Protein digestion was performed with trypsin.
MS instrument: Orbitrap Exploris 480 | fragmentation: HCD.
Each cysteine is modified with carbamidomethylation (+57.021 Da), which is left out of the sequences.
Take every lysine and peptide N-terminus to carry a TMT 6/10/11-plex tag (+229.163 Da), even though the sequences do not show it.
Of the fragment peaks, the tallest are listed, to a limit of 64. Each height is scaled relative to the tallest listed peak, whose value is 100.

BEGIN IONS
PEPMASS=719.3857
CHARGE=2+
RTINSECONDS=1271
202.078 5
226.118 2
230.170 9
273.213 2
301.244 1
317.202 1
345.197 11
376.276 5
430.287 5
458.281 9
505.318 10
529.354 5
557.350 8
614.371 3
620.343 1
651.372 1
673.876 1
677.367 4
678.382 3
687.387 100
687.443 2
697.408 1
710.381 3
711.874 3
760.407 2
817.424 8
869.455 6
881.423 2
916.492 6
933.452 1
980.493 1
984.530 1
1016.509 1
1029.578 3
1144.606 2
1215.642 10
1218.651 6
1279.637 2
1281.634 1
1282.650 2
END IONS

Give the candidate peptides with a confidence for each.
1. DIVGM(+15.99)GDEK (0.99)

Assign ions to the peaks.
376.276 y1, 505.318 y2, 620.343 y3, 677.367 y4, 881.423 y6, 980.493 y7, 345.197 b1, 458.281 b2, 557.350 b3, 614.371 b4, 933.452 b7, 760.407 y5-CH4SO, 817.424 y6-CH4SO, 916.492 y7-CH4SO, 1029.578 y8-CH4SO, 697.408 b5-CH4SO, 869.455 b7-CH4SO, 317.202 a1, 430.287 a2, 529.354 a3, 687.387 precursor-CH4SO++, 710.381 precursor-H2O++, 230.170 whole tag

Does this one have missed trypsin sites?
No.